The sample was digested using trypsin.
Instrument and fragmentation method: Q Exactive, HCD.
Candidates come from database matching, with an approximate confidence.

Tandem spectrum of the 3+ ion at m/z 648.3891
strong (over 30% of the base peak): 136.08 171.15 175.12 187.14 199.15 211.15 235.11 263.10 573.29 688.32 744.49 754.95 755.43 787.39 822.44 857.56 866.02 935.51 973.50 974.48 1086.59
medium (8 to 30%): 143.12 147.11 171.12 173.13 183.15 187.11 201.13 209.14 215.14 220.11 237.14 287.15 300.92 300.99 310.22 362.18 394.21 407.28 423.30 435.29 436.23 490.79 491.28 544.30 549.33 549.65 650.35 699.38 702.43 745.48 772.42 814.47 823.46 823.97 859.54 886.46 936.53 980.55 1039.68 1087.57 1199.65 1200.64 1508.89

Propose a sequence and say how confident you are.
{"VVVHPLVLLSVVDHFNR": "almost certain"}

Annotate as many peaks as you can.
171.15 is a2 | 175.12 is y1 | 199.15 is b2 | 287.15 is y4(2+) | 310.22 is int. PLV | 423.30 is int. PLVL | 436.23 is y3 | 573.29 is y4 | 688.32 is y5 | 744.49 is b7 | 754.95 is y13(2+) | 787.39 is y6 | 814.47 is y14-H2O(2+) | 823.46 is y14(2+) | 857.56 is b8 | 886.46 is y7 | 973.50 is y8 | 1039.68 is b10-H2O | 1086.59 is y9 | 1199.65 is y10 | 1508.89 is y13

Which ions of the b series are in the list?
b2, b7 and b8.